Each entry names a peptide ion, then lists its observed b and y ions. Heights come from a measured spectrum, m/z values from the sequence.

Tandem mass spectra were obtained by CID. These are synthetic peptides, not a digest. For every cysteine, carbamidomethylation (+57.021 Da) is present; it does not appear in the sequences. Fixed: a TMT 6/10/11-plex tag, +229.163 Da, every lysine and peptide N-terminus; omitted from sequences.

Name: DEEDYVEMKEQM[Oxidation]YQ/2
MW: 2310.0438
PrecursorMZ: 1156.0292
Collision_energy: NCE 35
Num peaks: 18
345.197 71 b1+
474.240 71 b2+
603.282 143 b3+
718.309 999 b4+
799.395 143 b9++
854.892 285 y11++
863.916 214 b10++
881.373 285 b5+
927.945 357 b11++
980.441 357 b6+
1001.463 500 b12++
1071.534 71 y6+
1082.995 428 b13++
1109.484 428 b7+
1202.575 143 y7+
1240.524 71 b8+
1331.617 143 y8+
1593.749 285 y10+

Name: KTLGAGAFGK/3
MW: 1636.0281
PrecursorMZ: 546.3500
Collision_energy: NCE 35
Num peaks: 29
290.686 35 y3++
294.218 70 b1++
344.742 210 b2++
376.276 456 y1+
390.234 35 y6++
401.284 368 b3++
429.794 438 b4++
433.297 491 y2+
465.313 403 b5++
475.287 53 y8++
493.824 543 b6++
525.811 333 y9++
529.342 999 b7++
580.366 473 y3+
587.428 70 b1+
602.876 263 b8++
631.387 158 b9++
651.403 158 y4+
688.476 35 b2+
708.424 298 y5+
779.461 105 y6+
801.560 18 b3+
836.483 245 y7+
858.581 35 b4+
929.618 18 b5+
949.567 35 y8+
986.640 35 b6+
1050.615 35 y9+
1057.677 53 b7+

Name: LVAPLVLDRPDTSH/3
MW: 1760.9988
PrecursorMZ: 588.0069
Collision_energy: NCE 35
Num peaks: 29
230.095 90 y4++
243.109 30 y2+
343.254 60 b1+
344.156 80 y3+
356.672 90 y6++
414.186 30 y7++
442.323 40 b2+
459.183 30 y4+
470.728 60 y8++
513.360 170 b3+
520.262 90 y9++
556.236 180 y5+
576.804 240 y10++
603.892 90 b9++
610.413 40 b4+
625.330 30 y11++
652.419 50 b10++
660.849 60 y12++
709.932 360 b11++
710.383 450 y13++
712.337 70 y6+
723.497 180 b5+
760.456 210 b12++
803.972 999 b13++
822.565 70 b6+
827.364 80 y7+
940.448 90 y8+
1039.517 30 y9+
1050.676 50 b8+